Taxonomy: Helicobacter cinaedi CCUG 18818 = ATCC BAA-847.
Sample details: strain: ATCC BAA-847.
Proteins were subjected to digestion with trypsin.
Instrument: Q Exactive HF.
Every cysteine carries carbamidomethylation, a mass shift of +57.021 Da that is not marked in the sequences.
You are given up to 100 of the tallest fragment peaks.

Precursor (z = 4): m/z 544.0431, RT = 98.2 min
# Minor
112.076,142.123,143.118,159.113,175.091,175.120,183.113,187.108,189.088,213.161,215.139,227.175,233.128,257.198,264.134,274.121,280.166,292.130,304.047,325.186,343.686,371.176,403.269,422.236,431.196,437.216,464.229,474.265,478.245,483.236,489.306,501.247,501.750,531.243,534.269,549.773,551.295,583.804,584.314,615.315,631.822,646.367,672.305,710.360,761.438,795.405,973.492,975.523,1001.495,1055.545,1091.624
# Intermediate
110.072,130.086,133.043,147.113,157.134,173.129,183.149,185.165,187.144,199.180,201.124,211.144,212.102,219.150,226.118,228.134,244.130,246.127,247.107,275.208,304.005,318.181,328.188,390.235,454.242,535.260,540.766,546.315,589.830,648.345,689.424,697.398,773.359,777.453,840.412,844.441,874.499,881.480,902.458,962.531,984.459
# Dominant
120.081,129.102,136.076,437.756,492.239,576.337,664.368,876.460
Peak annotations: y1 +K at 147.113, y2 +K at 275.208, y3 +D at 390.235, y4 +V at 489.306, y5 +S at 576.337, y6 +I at 689.424, y8 +CI at 962.531, b2 +QY at 292.130, b8 at 1001.495, b8 2+ at 501.247, b9 2+ +P at 549.773, y1-H2O at 129.102, y1-NH3 at 130.086, y2-H2O at 257.198, y3-NH3 2+ at 187.108, b2-H2O at 274.121, b4-H2O at 534.269, b4-NH3 at 535.260, b6-NH3 at 773.359, b8-NH3 at 984.459, b8-H2O 2+ at 492.239, b9-H2O 2+ at 540.766, a2 at 264.134, a8 at 973.492, internal NPI at 325.186, internal PIC at 371.176, imm(H) at 110.072, imm(F) at 120.081, imm(C(cam)) at 133.043, imm(Y) at 136.076, b8 2+ iso1 at 501.750
ID: QYFIHTPNPICIISVDKK
Confidence: 0.99
Modified residues: only the fixed ones; Molecular formula: C100H157N25O27S; Theoretical neutral mass: 2172.1401 Da; Precursor mass error: +1.4 ppm; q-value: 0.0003; Precursor neutral mass: 2172.143 Da; Order not fixed by the main ion series: Q1-Y2, F3-N8, C11-I12